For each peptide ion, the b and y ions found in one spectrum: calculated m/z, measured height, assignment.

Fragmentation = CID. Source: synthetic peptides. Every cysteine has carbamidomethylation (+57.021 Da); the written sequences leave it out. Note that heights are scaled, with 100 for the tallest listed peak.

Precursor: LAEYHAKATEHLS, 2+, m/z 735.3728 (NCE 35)
314.171 = 2 b3; 356.193 = 3 y3; 485.235 = 1 y4; 497.259 = 2 y9++
578.791 = 9 y10++; 586.283 = 5 y5; 614.293 = 8 b5; 626.309 = 32 b11++
643.312 = 5 y11++; 657.320 = 5 y6; 678.831 = 3 y12++; 682.852 = 100 b12++
685.330 = 9 b6; 785.415 = 5 y7; 813.425 = 3 b7; 856.452 = 9 y8
884.462 = 2 b8; 985.510 = 2 b9; 993.511 = 7 y9; 1114.553 = 5 b10
1156.575 = 2 y10; 1251.612 = 1 b11

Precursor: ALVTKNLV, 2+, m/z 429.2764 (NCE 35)
185.128 = 40 b2; 231.170 = 1 y2; 284.197 = 18 b3; 337.216 = 22 y6++
370.737 = 13 b7++; 385.245 = 8 b4; 393.758 = 3 y7++; 473.308 = 9 y4
513.340 = 1 b5; 574.356 = 50 y5; 627.382 = 3 b6; 673.424 = 100 y6
740.466 = 25 b7

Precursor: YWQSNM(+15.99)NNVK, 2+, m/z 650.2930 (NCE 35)
246.181 = 4 y2; 350.150 = 51 b2; 360.224 = 3 y3; 474.267 = 10 y4
475.722 = 15 y8++; 478.208 = 17 b3; 565.241 = 6 b4; 568.761 = 18 y9++
621.302 = 11 y5; 679.283 = 3 b5; 735.345 = 17 y6; 822.377 = 89 y7
826.319 = 4 b6; 940.362 = 2 b7; 950.436 = 100 y8; 1054.405 = 4 b8
1136.515 = 8 y9; 1153.473 = 12 b9

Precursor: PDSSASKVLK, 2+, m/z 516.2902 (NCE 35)
147.113 = 3 y1; 213.087 = 43 b2; 260.197 = 12 y2; 300.119 = 17 b3
323.218 = 2 y6++; 359.265 = 10 y3; 366.734 = 2 y7++; 387.151 = 7 b4
410.250 = 71 y8++; 443.237 = 5 b9++; 458.188 = 16 b5; 467.764 = 21 y9++
487.360 = 9 y4; 545.220 = 5 b6; 574.392 = 23 y5; 645.429 = 27 y6
673.315 = 16 b7; 732.461 = 25 y7; 772.384 = 18 b8; 819.493 = 100 y8
885.468 = 44 b9; 934.520 = 28 y9

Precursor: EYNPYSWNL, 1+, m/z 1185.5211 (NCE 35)
407.156 = 2 b3; 432.224 = 1 y3; 519.256 = 3 y4; 667.272 = 7 b5
682.320 = 1 y5; 754.304 = 15 b6; 779.372 = 100 y6; 893.415 = 31 y7
940.384 = 62 b7; 1054.427 = 32 b8

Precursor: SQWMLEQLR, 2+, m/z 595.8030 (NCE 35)
175.119 = 2 y1; 216.098 = 26 b2; 288.203 = 9 y2; 402.177 = 21 b3
416.262 = 18 y3; 488.258 = 11 y7++; 533.218 = 13 b4; 545.304 = 37 y4
552.287 = 1 y8++; 646.302 = 19 b5; 658.388 = 34 y5; 775.344 = 9 b6
789.429 = 37 y6; 903.403 = 6 b7; 975.508 = 100 y7; 1016.487 = 12 b8

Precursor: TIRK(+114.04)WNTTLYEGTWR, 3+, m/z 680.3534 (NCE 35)
215.139 = 2 b2; 260.137 = 2 y4++; 361.198 = 4 y2; 371.240 = 7 b3
400.232 = 6 b5++; 406.190 = 4 y6++; 457.254 = 7 b6++; 462.246 = 7 y3
462.732 = 4 y7++; 507.778 = 9 b7++; 513.256 = 4 y8++; 519.267 = 47 y4
558.301 = 30 b8++; 563.780 = 4 y9++; 613.378 = 5 b4; 614.844 = 52 b9++
620.801 = 3 y10++; 648.310 = 54 y5; 696.375 = 17 b10++; 713.841 = 3 y11++
760.896 = 22 b11++; 789.407 = 4 b12++; 799.457 = 13 b5; 811.373 = 100 y6
834.910 = 3 y12++; 839.931 = 4 b13++; 912.961 = 6 y13++; 913.500 = 18 b6
924.457 = 38 y7; 932.971 = 3 b14++; 969.503 = 1 y14++; 1014.548 = 7 b7
1025.505 = 17 y8; 1115.596 = 2 b8; 1126.553 = 6 y9; 1228.680 = 2 b9
1240.596 = 2 y10

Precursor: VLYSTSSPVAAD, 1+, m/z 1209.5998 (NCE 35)
472.240 = 36 y5; 559.272 = 18 y6; 564.303 = 2 b5; 646.304 = 12 y7
738.367 = 6 b7; 747.352 = 22 y8; 834.384 = 33 y9; 835.420 = 5 b8
934.488 = 33 b9; 997.447 = 29 y10; 1005.525 = 41 b10; 1076.562 = 100 b11
1110.531 = 2 y11

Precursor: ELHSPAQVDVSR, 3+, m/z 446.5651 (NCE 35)
175.119 = 1 y1; 238.627 = 2 y4++; 262.151 = 13 y2; 288.161 = 18 y5++
318.161 = 14 b6++; 352.190 = 11 y6++; 361.219 = 25 y3; 382.190 = 46 b7++
387.709 = 2 y7++; 431.725 = 35 b8++; 476.246 = 100 y4; 489.238 = 12 b9++
538.772 = 6 b10++; 548.281 = 2 y10++; 575.315 = 78 y5; 635.315 = 10 b6
703.373 = 6 y6; 763.373 = 19 b7

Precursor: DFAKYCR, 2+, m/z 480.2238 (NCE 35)
175.119 = 5 y1; 263.103 = 19 b2; 313.658 = 13 y4++; 334.140 = 5 b3
335.150 = 8 y2; 349.176 = 35 y5++; 422.710 = 100 y6++; 462.235 = 5 b4
498.213 = 65 y3; 625.298 = 3 b5; 626.308 = 32 y4; 697.345 = 33 y5
785.329 = 1 b6

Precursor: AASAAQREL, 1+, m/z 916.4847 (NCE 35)
301.151 = 3 b4; 372.188 = 15 b5; 417.246 = 12 y3; 500.246 = 15 b6
545.304 = 9 y4; 616.341 = 12 y5; 656.347 = 100 b7; 687.378 = 21 y6
774.410 = 12 y7; 785.390 = 88 b8; 845.448 = 6 y8

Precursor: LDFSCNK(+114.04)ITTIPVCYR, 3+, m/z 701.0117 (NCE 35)
229.118 = 1 b2; 347.671 = 13 y5++; 376.187 = 2 b3; 404.213 = 2 y6++
454.737 = 1 y7++; 463.219 = 1 b4; 490.219 = 2 b7++; 498.213 = 4 y3
505.260 = 2 y8++; 546.761 = 10 b8++; 597.281 = 10 y4; 623.249 = 4 b5
647.808 = 12 b10++; 682.871 = 8 y10++; 694.334 = 100 y5; 737.292 = 2 b6
752.877 = 1 b12++; 802.411 = 1 b13++; 807.418 = 6 y6; 863.424 = 3 y13++
908.466 = 6 y7; 936.958 = 5 y14++; 979.430 = 7 b7; 994.472 = 1 y15++
1009.514 = 8 y8; 1092.514 = 6 b8; 1193.562 = 1 b9; 1294.610 = 1 b10
1407.694 = 4 b11